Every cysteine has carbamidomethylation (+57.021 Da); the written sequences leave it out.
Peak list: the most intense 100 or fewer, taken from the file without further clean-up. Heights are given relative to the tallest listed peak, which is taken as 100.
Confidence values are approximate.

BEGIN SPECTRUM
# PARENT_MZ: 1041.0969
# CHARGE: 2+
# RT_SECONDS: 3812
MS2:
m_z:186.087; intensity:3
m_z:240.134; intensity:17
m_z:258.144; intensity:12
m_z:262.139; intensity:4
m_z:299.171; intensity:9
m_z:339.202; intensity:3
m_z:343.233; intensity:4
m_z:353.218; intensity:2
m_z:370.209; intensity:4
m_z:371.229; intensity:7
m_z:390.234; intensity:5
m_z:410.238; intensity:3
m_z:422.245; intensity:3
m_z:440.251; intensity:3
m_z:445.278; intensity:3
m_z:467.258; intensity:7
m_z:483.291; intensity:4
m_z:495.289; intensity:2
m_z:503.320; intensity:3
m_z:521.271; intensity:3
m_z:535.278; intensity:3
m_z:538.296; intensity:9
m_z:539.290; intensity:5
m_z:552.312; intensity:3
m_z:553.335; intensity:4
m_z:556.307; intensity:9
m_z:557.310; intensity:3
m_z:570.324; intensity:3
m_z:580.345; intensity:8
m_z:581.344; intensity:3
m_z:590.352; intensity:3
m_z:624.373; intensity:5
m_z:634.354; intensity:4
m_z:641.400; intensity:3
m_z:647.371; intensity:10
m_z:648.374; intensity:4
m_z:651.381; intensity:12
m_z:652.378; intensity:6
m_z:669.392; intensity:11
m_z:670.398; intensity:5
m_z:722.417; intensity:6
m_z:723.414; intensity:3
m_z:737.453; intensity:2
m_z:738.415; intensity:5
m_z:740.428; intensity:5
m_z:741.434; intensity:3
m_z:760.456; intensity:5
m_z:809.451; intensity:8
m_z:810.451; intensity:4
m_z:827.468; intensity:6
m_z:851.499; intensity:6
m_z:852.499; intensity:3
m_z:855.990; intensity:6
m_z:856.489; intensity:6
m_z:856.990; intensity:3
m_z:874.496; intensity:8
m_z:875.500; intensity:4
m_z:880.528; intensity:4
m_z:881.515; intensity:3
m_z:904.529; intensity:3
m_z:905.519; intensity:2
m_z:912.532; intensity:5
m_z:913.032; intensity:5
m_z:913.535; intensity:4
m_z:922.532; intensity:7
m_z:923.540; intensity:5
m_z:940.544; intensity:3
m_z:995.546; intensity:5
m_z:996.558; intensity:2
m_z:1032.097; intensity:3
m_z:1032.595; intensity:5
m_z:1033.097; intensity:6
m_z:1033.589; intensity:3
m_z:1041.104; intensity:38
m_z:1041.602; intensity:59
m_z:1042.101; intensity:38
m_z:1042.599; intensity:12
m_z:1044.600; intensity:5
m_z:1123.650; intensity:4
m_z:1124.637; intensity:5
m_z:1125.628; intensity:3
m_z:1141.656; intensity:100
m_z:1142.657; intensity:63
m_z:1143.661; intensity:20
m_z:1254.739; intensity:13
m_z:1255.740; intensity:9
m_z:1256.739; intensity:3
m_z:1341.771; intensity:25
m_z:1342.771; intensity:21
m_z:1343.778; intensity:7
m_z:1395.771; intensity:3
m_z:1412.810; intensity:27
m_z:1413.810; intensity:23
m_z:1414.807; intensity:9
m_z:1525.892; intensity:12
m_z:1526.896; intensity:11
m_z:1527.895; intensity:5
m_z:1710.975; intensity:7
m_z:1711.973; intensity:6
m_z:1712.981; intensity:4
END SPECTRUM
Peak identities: y2 262.14 | y3 390.23 | y4 503.32 | y5 590.35 | y6 647.37 | y7 760.46 | y8 874.50 | y10 1044.60 | y11 1141.66 | y12 1254.74 | y13 1341.77 | y14 1412.81 | y15 1525.89 | y17 1710.98 | y17²⁺ 855.99 | y18²⁺ 912.53 | b3 258.14 | b4 371.23 | b6 556.31 | b7 669.39 | b8 740.43 | b9 827.47 | b10 940.54 | y11-H2O 1123.65 | y11-NH3 1124.64 | y14-NH3 1395.77 | b3-H2O 240.13 | b4-H2O 353.22 | b5-H2O 410.24 | b6-H2O 538.30 | b7-H2O 651.38 | b8-H2O 722.42 | b9-H2O 809.45 | b10-H2O 922.53 | a4 343.23 | a7 641.40 | prec-H2O²⁺ 1032.10 | prec-NH3²⁺ 1032.60 | prec²⁺ 1041.10 | internal-GQ 186.09 | internal-LGQ 299.17 | internal-GQLA 370.21 | internal-PGLNL 495.29 | internal-PGLNLG 552.31 | b6 M+1 557.31 | y6 M+1 648.37 | b7 M+1 670.40 | b8 M+1 741.43 | b9-H2O M+1 810.45 | y17²⁺ M+1 856.49 | y17²⁺ M+2 856.99 | y8 M+1 875.50 | y18²⁺ M+1 913.03 | y18²⁺ M+2 913.54 | b10-H2O M+1 923.54 | prec-NH3²⁺ M+1 1033.10 | prec²⁺ M+1 1041.60 | prec²⁺ M+2 1042.10 | prec²⁺ M+3 1042.60 | y11 M+1 1142.66 | y11 M+2 1143.66 | y12 M+1 1255.74 | y12 M+2 1256.74 | y13 M+1 1342.77 | y13 M+2 1343.78 | y14 M+1 1413.81 | y14 M+2 1414.81 | y15 M+1 1526.90 | y15 M+2 1527.90 | y17 M+1 1711.97 | y17 M+2 1712.98
Matches:
* ASVLGQLASLPGLNLGSLKDK | 0.99
Formula: C92H161N25O29
Theoretical neutral mass: 2080.1892 Da
Mass error: -4.8 ppm
Intensity explained: 88%
Precursor neutral mass: 2080.179 Da
Residues whose order the peaks leave open: A1-V3, G5-Q6, G12-L13, D20-K21

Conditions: The sample is from Homo sapiens. Proteolysis was carried out with trypsin. MS/MS fragmentation: HCD.